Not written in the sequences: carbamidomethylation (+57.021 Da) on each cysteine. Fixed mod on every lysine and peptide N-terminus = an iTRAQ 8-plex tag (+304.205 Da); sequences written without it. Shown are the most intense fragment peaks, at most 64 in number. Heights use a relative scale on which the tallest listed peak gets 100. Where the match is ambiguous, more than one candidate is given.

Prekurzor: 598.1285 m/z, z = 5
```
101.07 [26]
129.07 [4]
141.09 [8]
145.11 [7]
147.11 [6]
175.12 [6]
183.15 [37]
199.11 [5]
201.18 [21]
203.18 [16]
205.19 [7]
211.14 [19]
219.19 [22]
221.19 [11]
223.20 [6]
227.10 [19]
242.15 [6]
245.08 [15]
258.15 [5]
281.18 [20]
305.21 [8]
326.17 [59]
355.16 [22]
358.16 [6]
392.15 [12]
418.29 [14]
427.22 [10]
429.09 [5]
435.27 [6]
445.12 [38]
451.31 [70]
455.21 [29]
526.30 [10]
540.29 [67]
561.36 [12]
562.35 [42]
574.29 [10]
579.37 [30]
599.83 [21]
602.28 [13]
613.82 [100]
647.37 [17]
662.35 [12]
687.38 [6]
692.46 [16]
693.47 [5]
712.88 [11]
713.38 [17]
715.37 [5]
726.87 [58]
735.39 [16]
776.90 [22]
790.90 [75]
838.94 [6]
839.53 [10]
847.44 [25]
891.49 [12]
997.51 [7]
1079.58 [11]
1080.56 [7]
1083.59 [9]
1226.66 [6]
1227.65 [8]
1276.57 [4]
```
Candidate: INDRFEFPEQLPLDEFLQK (almost certain)
PTMs: only the fixed ones; Molecular formula: C124[13C]14H212N32[15N]2O39; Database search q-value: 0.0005; From protein: Ubiquitin carboxyl-terminal hydrolase 7 (Usp7, Q4VSI4); Order not shown by the fragments: N2-D3, R4-E6, P12-L13, D14-E15
Identified fragments: 613.82 is b7++, 790.90 is b10++, 451.31 is y1, 540.29 is b6++, 326.17 is int. PLD, 726.87 is b9++, 562.35 is y2-NH3, 183.15 is int. LP-CO, 579.37 is y2, 455.21 is int. PLDE, 101.07 is imm(Q), 847.44 is b11++, 355.16 is int. PEQ, 211.14 is int. LP, 227.10 is int. PE, 647.37 is b3, 692.46 is y3, 245.08 is int. DE, 418.29 is b1, 602.28 is int. PLDEF, 561.36 is y2-H2O, 662.35 is b8++, 392.15 is int. DEF, 1079.58 is b6, 839.53 is y4, 1083.59 is y6, 305.21 is whole tag, 1227.65 is b7 iso1, 242.15 is int. QL, 1226.66 is b7, 358.16 is int. LDE, 838.94 is b11-NH3++, 199.11 is int. PE-CO, 715.37 is int. PLDEFL, 693.47 is y3 iso1

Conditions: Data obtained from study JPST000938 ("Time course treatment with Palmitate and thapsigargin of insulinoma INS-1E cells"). The analysed material came from Rattus rattus. Experimental condition: material: INS-1E insulinoma cells; strain: INS-1E. Digest: trypsin. Acquisition details: instrument LTQ Orbitrap Velos, fragmentation HCD.